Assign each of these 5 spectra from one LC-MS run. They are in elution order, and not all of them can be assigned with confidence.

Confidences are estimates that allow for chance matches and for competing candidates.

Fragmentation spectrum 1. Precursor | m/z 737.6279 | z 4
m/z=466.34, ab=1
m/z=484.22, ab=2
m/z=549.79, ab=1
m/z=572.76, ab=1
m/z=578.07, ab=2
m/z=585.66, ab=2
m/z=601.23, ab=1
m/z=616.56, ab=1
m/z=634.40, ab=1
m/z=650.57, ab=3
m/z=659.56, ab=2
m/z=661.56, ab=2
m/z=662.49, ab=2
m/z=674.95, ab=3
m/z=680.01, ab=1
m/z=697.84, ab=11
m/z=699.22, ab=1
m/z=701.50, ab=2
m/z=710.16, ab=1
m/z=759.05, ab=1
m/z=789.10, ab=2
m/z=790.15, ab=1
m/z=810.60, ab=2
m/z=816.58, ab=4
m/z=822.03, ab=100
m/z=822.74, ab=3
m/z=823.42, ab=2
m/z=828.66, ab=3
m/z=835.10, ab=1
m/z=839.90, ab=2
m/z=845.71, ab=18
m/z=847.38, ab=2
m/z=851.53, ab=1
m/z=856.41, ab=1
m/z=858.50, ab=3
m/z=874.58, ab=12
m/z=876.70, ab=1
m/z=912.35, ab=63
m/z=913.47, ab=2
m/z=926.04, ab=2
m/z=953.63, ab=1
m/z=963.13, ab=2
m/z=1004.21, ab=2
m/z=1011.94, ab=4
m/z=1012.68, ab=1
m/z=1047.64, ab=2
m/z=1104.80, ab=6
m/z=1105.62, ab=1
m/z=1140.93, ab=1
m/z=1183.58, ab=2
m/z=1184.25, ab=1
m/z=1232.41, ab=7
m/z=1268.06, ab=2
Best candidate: VIISAPSADAPMFVMGVNHEKYNN[Deamidated]TLK
Chance of being right: 25%
Also possible: VIISAPSADAPMFVMGVNHEKYN[Deamidated]NTLK (confidence 20%); VIISAPSADAPMFVMGVN[Deamidated]HEKYNNTLK (confidence 20%); VIISAPSADAPMFVMGVNHEKYNNTLK via the M+1 peak (confidence 10%)
Labelled peaks (first sequence):
m/z=466.34, ab=1, ion=?
m/z=484.22, ab=2, ion=b5
m/z=549.79, ab=1, ion=?
m/z=572.76, ab=1, ion=?
m/z=578.07, ab=2, ion=?
m/z=585.66, ab=2, ion=?
m/z=601.23, ab=1, ion=?
m/z=616.56, ab=1, ion=?
m/z=634.40, ab=1, ion=?
m/z=650.57, ab=3, ion=?
m/z=659.56, ab=2, ion=?
m/z=661.56, ab=2, ion=?
m/z=662.49, ab=2, ion=?
m/z=674.95, ab=3, ion=?
m/z=680.01, ab=1, ion=?
m/z=697.84, ab=11, ion=?
m/z=699.22, ab=1, ion=?
m/z=701.50, ab=2, ion=?
m/z=710.16, ab=1, ion=?
m/z=759.05, ab=1, ion=?
m/z=789.10, ab=2, ion=?
m/z=790.15, ab=1, ion=?
m/z=810.60, ab=2, ion=?
m/z=816.58, ab=4, ion=?
m/z=822.03, ab=100, ion=y22^3
m/z=822.74, ab=3, ion=?
m/z=823.42, ab=2, ion=?
m/z=828.66, ab=3, ion=?
m/z=835.10, ab=1, ion=?
m/z=839.90, ab=2, ion=?
m/z=845.71, ab=18, ion=y23^3
m/z=847.38, ab=2, ion=?
m/z=851.53, ab=1, ion=?
m/z=856.41, ab=1, ion=?
m/z=858.50, ab=3, ion=?
m/z=874.58, ab=12, ion=?
m/z=876.70, ab=1, ion=?
m/z=912.35, ab=63, ion=y25^3
m/z=913.47, ab=2, ion=?
m/z=926.04, ab=2, ion=?
m/z=953.63, ab=1, ion=?
m/z=963.13, ab=2, ion=?
m/z=1004.21, ab=2, ion=?
m/z=1011.94, ab=4, ion=y17^2
m/z=1012.68, ab=1, ion=?
m/z=1047.64, ab=2, ion=?
m/z=1104.80, ab=6, ion=?
m/z=1105.62, ab=1, ion=?
m/z=1140.93, ab=1, ion=?
m/z=1183.58, ab=2, ion=?
m/z=1184.25, ab=1, ion=?
m/z=1232.41, ab=7, ion=y22^2
m/z=1268.06, ab=2, ion=?

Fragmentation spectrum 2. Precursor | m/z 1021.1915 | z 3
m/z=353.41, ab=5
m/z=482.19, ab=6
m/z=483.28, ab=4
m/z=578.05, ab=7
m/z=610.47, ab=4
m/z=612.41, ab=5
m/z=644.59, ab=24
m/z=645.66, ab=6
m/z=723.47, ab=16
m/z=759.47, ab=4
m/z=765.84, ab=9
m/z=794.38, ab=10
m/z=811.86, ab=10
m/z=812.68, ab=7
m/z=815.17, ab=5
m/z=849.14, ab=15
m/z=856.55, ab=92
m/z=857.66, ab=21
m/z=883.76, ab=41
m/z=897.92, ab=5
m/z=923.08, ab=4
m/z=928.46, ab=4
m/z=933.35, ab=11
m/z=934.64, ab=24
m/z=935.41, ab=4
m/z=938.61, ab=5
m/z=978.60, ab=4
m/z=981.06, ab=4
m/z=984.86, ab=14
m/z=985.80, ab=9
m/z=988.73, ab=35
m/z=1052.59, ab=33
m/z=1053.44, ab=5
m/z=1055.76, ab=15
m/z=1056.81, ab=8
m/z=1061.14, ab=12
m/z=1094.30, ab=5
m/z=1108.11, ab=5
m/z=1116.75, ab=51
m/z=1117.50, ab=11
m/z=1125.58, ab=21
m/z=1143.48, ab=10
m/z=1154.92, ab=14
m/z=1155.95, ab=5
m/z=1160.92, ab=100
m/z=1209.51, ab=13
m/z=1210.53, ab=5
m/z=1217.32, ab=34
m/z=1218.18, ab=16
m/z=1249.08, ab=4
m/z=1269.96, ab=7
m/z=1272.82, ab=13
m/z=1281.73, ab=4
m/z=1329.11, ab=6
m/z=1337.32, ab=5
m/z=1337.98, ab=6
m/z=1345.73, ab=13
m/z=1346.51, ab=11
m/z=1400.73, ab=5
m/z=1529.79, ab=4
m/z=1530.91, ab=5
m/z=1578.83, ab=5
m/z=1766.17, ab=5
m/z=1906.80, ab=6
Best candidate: ELQEQLAQ[Deamidated]QQVHVEMDVAKPDLTAALR
Chance of being right: 60%
Also possible: ELQEQLAQQ[Deamidated]QVHVEMDVAKPDLTAALR (confidence 15%); ELQEQLAQQQ[Deamidated]VHVEMDVAKPDLTAALR (confidence 15%)
Positional isomers that this scan does not fully resolve.
Labelled peaks (first sequence):
m/z=353.41, ab=5, ion=b3-H2O
m/z=482.19, ab=6, ion=?
m/z=483.28, ab=4, ion=?
m/z=578.05, ab=7, ion=y11^2
m/z=610.47, ab=4, ion=b5-H2O
m/z=612.41, ab=5, ion=?
m/z=644.59, ab=24, ion=y6
m/z=645.66, ab=6, ion=y6 13C
m/z=723.47, ab=16, ion=b6-H2O
m/z=759.47, ab=4, ion=y7
m/z=765.84, ab=9, ion=y14^2
m/z=794.38, ab=10, ion=b7-H2O
m/z=811.86, ab=10, ion=?
m/z=812.68, ab=7, ion=?
m/z=815.17, ab=5, ion=y15^2
m/z=849.14, ab=15, ion=y23-H2O^3
m/z=856.55, ab=92, ion=y8
m/z=857.66, ab=21, ion=y8 13C
m/z=883.76, ab=41, ion=y16^2
m/z=897.92, ab=5, ion=?
m/z=923.08, ab=4, ion=?
m/z=928.46, ab=4, ion=?
m/z=933.35, ab=11, ion=y17^2
m/z=934.64, ab=24, ion=?
m/z=935.41, ab=4, ion=?
m/z=938.61, ab=5, ion=?
m/z=978.60, ab=4, ion=y26^3
m/z=981.06, ab=4, ion=?
m/z=984.86, ab=14, ion=y9
m/z=985.80, ab=9, ion=y9 13C
m/z=988.73, ab=35, ion=?
m/z=1052.59, ab=33, ion=?
m/z=1053.44, ab=5, ion=?
m/z=1055.76, ab=15, ion=y10
m/z=1056.81, ab=8, ion=y10 13C
m/z=1061.14, ab=12, ion=y19^2
m/z=1094.30, ab=5, ion=?
m/z=1108.11, ab=5, ion=?
m/z=1116.75, ab=51, ion=y20-H2O^2
m/z=1117.50, ab=11, ion=?
m/z=1125.58, ab=21, ion=y20^2
m/z=1143.48, ab=10, ion=b20-H2O^2
m/z=1154.92, ab=14, ion=y11
m/z=1155.95, ab=5, ion=y11 13C
m/z=1160.92, ab=100, ion=y21^2
m/z=1209.51, ab=13, ion=?
m/z=1210.53, ab=5, ion=?
m/z=1217.32, ab=34, ion=y22^2
m/z=1218.18, ab=16, ion=?
m/z=1249.08, ab=4, ion=?
m/z=1269.96, ab=7, ion=y12
m/z=1272.82, ab=13, ion=y23-H2O^2
m/z=1281.73, ab=4, ion=y23^2
m/z=1329.11, ab=6, ion=?
m/z=1337.32, ab=5, ion=y24-H2O^2
m/z=1337.98, ab=6, ion=?
m/z=1345.73, ab=13, ion=?
m/z=1346.51, ab=11, ion=?
m/z=1400.73, ab=5, ion=y13
m/z=1529.79, ab=4, ion=y14
m/z=1530.91, ab=5, ion=?
m/z=1578.83, ab=5, ion=?
m/z=1766.17, ab=5, ion=y16
m/z=1906.80, ab=6, ion=?

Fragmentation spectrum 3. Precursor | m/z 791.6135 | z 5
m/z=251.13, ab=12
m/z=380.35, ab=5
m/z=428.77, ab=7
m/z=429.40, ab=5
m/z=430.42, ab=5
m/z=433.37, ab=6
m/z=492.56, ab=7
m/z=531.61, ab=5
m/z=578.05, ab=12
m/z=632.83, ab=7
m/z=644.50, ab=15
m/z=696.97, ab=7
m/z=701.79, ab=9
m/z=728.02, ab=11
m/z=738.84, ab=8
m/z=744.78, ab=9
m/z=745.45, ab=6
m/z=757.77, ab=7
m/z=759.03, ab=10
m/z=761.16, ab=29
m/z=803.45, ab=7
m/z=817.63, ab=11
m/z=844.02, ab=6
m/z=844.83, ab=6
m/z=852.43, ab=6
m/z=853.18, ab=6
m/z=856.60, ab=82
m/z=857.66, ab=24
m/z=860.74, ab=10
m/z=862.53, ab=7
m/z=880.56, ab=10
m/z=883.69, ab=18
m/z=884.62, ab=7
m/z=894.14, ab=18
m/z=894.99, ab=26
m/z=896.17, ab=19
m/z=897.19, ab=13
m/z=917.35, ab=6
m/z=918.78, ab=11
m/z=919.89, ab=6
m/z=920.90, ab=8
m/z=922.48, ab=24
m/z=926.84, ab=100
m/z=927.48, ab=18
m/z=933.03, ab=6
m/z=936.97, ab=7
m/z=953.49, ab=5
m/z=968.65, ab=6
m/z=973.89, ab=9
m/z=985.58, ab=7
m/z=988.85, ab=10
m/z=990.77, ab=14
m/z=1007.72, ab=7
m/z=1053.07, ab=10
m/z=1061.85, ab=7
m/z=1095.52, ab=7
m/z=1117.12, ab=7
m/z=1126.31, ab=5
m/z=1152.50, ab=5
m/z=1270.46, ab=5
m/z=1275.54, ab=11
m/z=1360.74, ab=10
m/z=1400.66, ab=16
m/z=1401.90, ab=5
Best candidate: IHEEEVRELQEQLAQQQVHVEMDVAKPDLTAALR via the M+1 peak
Chance of being right: 65%
Also possible: IHEEEVRELQ[Deamidated]EQLAQQQVHVEMDVAKPDLTAALR (confidence 10%)
The 1 Da shift has two readings: isotope or deamidation.
Labelled peaks (first sequence):
m/z=251.13, ab=12, ion=b2
m/z=380.35, ab=5, ion=?
m/z=428.77, ab=7, ion=y8^2
m/z=429.40, ab=5, ion=?
m/z=430.42, ab=5, ion=y4
m/z=433.37, ab=6, ion=?
m/z=492.56, ab=7, ion=?
m/z=531.61, ab=5, ion=?
m/z=578.05, ab=12, ion=y11^2
m/z=632.83, ab=7, ion=?
m/z=644.50, ab=15, ion=y6
m/z=696.97, ab=7, ion=?
m/z=701.79, ab=9, ion=?
m/z=728.02, ab=11, ion=?
m/z=738.84, ab=8, ion=?
m/z=744.78, ab=9, ion=?
m/z=745.45, ab=6, ion=?
m/z=757.77, ab=7, ion=?
m/z=759.03, ab=10, ion=?
m/z=761.16, ab=29, ion=b12^2
m/z=803.45, ab=7, ion=?
m/z=817.63, ab=11, ion=b13^2
m/z=844.02, ab=6, ion=?
m/z=844.83, ab=6, ion=?
m/z=852.43, ab=6, ion=?
m/z=853.18, ab=6, ion=?
m/z=856.60, ab=82, ion=y8
m/z=857.66, ab=24, ion=y8 13C
m/z=860.74, ab=10, ion=?
m/z=862.53, ab=7, ion=?
m/z=880.56, ab=10, ion=?
m/z=883.69, ab=18, ion=y16^2
m/z=884.62, ab=7, ion=?
m/z=894.14, ab=18, ion=?
m/z=894.99, ab=26, ion=?
m/z=896.17, ab=19, ion=?
m/z=897.19, ab=13, ion=?
m/z=917.35, ab=6, ion=?
m/z=918.78, ab=11, ion=?
m/z=919.89, ab=6, ion=?
m/z=920.90, ab=8, ion=?
m/z=922.48, ab=24, ion=?
m/z=926.84, ab=100, ion=?
m/z=927.48, ab=18, ion=?
m/z=933.03, ab=6, ion=y17^2
m/z=936.97, ab=7, ion=?
m/z=953.49, ab=5, ion=?
m/z=968.65, ab=6, ion=?
m/z=973.89, ab=9, ion=?
m/z=985.58, ab=7, ion=?
m/z=988.85, ab=10, ion=?
m/z=990.77, ab=14, ion=b25^3
m/z=1007.72, ab=7, ion=?
m/z=1053.07, ab=10, ion=?
m/z=1061.85, ab=7, ion=?
m/z=1095.52, ab=7, ion=?
m/z=1117.12, ab=7, ion=?
m/z=1126.31, ab=5, ion=?
m/z=1152.50, ab=5, ion=?
m/z=1270.46, ab=5, ion=?
m/z=1275.54, ab=11, ion=?
m/z=1360.74, ab=10, ion=?
m/z=1400.66, ab=16, ion=y13
m/z=1401.90, ab=5, ion=?

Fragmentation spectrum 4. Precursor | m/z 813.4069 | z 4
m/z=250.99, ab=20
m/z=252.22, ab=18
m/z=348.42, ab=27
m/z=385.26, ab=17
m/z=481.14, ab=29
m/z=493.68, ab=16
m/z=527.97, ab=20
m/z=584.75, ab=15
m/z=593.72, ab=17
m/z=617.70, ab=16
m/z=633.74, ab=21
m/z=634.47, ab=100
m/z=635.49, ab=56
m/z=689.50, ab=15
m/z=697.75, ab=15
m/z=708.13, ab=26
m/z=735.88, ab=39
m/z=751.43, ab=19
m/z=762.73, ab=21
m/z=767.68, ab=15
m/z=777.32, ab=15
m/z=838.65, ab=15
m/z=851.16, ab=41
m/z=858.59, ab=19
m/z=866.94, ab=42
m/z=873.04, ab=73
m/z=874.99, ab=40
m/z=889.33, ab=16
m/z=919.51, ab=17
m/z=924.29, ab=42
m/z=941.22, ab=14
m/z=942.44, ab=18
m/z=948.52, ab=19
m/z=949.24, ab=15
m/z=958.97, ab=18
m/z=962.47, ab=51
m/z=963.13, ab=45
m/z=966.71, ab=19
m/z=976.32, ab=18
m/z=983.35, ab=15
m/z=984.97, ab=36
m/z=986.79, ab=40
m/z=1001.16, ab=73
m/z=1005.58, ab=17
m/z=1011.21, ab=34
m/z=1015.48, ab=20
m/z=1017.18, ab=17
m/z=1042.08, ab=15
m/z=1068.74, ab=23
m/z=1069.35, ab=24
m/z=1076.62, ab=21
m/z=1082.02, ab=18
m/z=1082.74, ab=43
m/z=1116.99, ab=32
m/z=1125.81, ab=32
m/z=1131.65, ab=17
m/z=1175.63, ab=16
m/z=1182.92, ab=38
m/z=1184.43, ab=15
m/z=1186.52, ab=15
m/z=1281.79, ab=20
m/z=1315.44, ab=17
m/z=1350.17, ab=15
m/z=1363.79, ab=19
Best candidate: HLDDLKGTFAALSELHC[Carbamidomethyl]DKLHVDPEN[Deamidated]FK
Chance of being right: 55%
Also possible: HLDDLKGTFAALSELHC[Carbamidomethyl]DKLHVDPENFK via the M+1 peak (confidence 15%)
The 1 Da shift has two readings: isotope or deamidation.
Labelled peaks (first sequence):
m/z=250.99, ab=20, ion=?
m/z=252.22, ab=18, ion=?
m/z=348.42, ab=27, ion=?
m/z=385.26, ab=17, ion=?
m/z=481.14, ab=29, ion=?
m/z=493.68, ab=16, ion=?
m/z=527.97, ab=20, ion=?
m/z=584.75, ab=15, ion=?
m/z=593.72, ab=17, ion=?
m/z=617.70, ab=16, ion=?
m/z=633.74, ab=21, ion=?
m/z=634.47, ab=100, ion=?
m/z=635.49, ab=56, ion=?
m/z=689.50, ab=15, ion=?
m/z=697.75, ab=15, ion=?
m/z=708.13, ab=26, ion=?
m/z=735.88, ab=39, ion=?
m/z=751.43, ab=19, ion=?
m/z=762.73, ab=21, ion=?
m/z=767.68, ab=15, ion=?
m/z=777.32, ab=15, ion=?
m/z=838.65, ab=15, ion=?
m/z=851.16, ab=41, ion=?
m/z=858.59, ab=19, ion=?
m/z=866.94, ab=42, ion=?
m/z=873.04, ab=73, ion=b23^3
m/z=874.99, ab=40, ion=b16^2
m/z=889.33, ab=16, ion=?
m/z=919.51, ab=17, ion=?
m/z=924.29, ab=42, ion=y24^3
m/z=941.22, ab=14, ion=?
m/z=942.44, ab=18, ion=?
m/z=948.52, ab=19, ion=b25^3
m/z=949.24, ab=15, ion=?
m/z=958.97, ab=18, ion=?
m/z=962.47, ab=51, ion=?
m/z=963.13, ab=45, ion=?
m/z=966.71, ab=19, ion=?
m/z=976.32, ab=18, ion=?
m/z=983.35, ab=15, ion=?
m/z=984.97, ab=36, ion=y16^2
m/z=986.79, ab=40, ion=y8 or b26^3
m/z=1001.16, ab=73, ion=y26^3
m/z=1005.58, ab=17, ion=?
m/z=1011.21, ab=34, ion=?
m/z=1015.48, ab=20, ion=?
m/z=1017.18, ab=17, ion=?
m/z=1042.08, ab=15, ion=?
m/z=1068.74, ab=23, ion=?
m/z=1069.35, ab=24, ion=?
m/z=1076.62, ab=21, ion=b19^2
m/z=1082.02, ab=18, ion=?
m/z=1082.74, ab=43, ion=?
m/z=1116.99, ab=32, ion=?
m/z=1125.81, ab=32, ion=?
m/z=1131.65, ab=17, ion=?
m/z=1175.63, ab=16, ion=?
m/z=1182.92, ab=38, ion=?
m/z=1184.43, ab=15, ion=?
m/z=1186.52, ab=15, ion=y20^2
m/z=1281.79, ab=20, ion=?
m/z=1315.44, ab=17, ion=?
m/z=1350.17, ab=15, ion=?
m/z=1363.79, ab=19, ion=?

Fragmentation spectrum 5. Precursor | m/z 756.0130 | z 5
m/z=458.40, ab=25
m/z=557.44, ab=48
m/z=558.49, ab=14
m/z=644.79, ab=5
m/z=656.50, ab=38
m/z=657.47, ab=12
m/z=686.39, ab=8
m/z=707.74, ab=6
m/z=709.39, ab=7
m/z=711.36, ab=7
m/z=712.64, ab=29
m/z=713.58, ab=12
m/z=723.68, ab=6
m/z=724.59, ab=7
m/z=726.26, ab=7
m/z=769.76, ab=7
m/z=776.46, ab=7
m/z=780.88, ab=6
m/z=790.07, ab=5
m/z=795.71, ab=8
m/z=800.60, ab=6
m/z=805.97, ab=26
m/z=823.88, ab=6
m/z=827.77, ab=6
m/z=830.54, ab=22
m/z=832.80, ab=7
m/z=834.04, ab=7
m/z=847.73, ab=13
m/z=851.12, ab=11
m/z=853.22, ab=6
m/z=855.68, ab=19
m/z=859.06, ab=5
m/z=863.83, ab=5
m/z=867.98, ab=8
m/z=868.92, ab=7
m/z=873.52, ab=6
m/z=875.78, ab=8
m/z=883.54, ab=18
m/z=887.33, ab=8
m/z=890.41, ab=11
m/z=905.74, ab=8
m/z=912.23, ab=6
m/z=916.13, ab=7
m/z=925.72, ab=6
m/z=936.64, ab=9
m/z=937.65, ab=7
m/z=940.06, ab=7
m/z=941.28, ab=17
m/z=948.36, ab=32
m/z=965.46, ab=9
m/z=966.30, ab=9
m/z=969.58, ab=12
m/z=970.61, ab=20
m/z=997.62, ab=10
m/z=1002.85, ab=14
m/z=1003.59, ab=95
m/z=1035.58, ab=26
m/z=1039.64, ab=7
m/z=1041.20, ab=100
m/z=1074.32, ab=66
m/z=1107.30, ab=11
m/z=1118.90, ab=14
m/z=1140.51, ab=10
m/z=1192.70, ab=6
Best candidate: GTFAALSELHC[Carbamidomethyl]DKLHVDPENFKLLGNVLVVVLAR via the M+1 peak
Chance of being right: 35%
Also possible: GTFAALSELHC[Carbamidomethyl]DKLHVDPEN[Deamidated]FKLLGNVLVVVLAR (confidence 20%)
The 1 Da shift has two readings: isotope or deamidation.
Labelled peaks (first sequence):
m/z=458.40, ab=25, ion=y4
m/z=557.44, ab=48, ion=y5
m/z=558.49, ab=14, ion=y5 13C
m/z=644.79, ab=5, ion=?
m/z=656.50, ab=38, ion=y6
m/z=657.47, ab=12, ion=y6 13C
m/z=686.39, ab=8, ion=?
m/z=707.74, ab=6, ion=?
m/z=709.39, ab=7, ion=?
m/z=711.36, ab=7, ion=?
m/z=712.64, ab=29, ion=?
m/z=713.58, ab=12, ion=?
m/z=723.68, ab=6, ion=?
m/z=724.59, ab=7, ion=?
m/z=726.26, ab=7, ion=?
m/z=769.76, ab=7, ion=y7
m/z=776.46, ab=7, ion=?
m/z=780.88, ab=6, ion=?
m/z=790.07, ab=5, ion=?
m/z=795.71, ab=8, ion=?
m/z=800.60, ab=6, ion=?
m/z=805.97, ab=26, ion=?
m/z=823.88, ab=6, ion=?
m/z=827.77, ab=6, ion=?
m/z=830.54, ab=22, ion=?
m/z=832.80, ab=7, ion=?
m/z=834.04, ab=7, ion=?
m/z=847.73, ab=13, ion=?
m/z=851.12, ab=11, ion=?
m/z=853.22, ab=6, ion=?
m/z=855.68, ab=19, ion=?
m/z=859.06, ab=5, ion=?
m/z=863.83, ab=5, ion=?
m/z=867.98, ab=8, ion=?
m/z=868.92, ab=7, ion=?
m/z=873.52, ab=6, ion=?
m/z=875.78, ab=8, ion=?
m/z=883.54, ab=18, ion=?
m/z=887.33, ab=8, ion=?
m/z=890.41, ab=11, ion=b9
m/z=905.74, ab=8, ion=?
m/z=912.23, ab=6, ion=?
m/z=916.13, ab=7, ion=?
m/z=925.72, ab=6, ion=?
m/z=936.64, ab=9, ion=?
m/z=937.65, ab=7, ion=?
m/z=940.06, ab=7, ion=?
m/z=941.28, ab=17, ion=y17^2
m/z=948.36, ab=32, ion=b17^2
m/z=965.46, ab=9, ion=?
m/z=966.30, ab=9, ion=?
m/z=969.58, ab=12, ion=?
m/z=970.61, ab=20, ion=?
m/z=997.62, ab=10, ion=?
m/z=1002.85, ab=14, ion=?
m/z=1003.59, ab=95, ion=?
m/z=1035.58, ab=26, ion=?
m/z=1039.64, ab=7, ion=?
m/z=1041.20, ab=100, ion=?
m/z=1074.32, ab=66, ion=?
m/z=1107.30, ab=11, ion=?
m/z=1118.90, ab=14, ion=?
m/z=1140.51, ab=10, ion=?
m/z=1192.70, ab=6, ion=?

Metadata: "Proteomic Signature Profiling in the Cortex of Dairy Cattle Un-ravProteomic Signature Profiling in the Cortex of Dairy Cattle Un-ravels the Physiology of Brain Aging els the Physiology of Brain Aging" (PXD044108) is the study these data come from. The biological source of the sample is Bos taurus. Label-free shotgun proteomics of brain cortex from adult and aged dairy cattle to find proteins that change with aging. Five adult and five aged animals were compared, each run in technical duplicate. Sample details: material: brain cortex; health: healthy; treatment: aged (16-24 years). Cleavage enzyme: trypsin. The instrument was LTQ Orbitrap, and the fragmentation method was CID. Expect fragment mass errors of up to 0.5 m/z.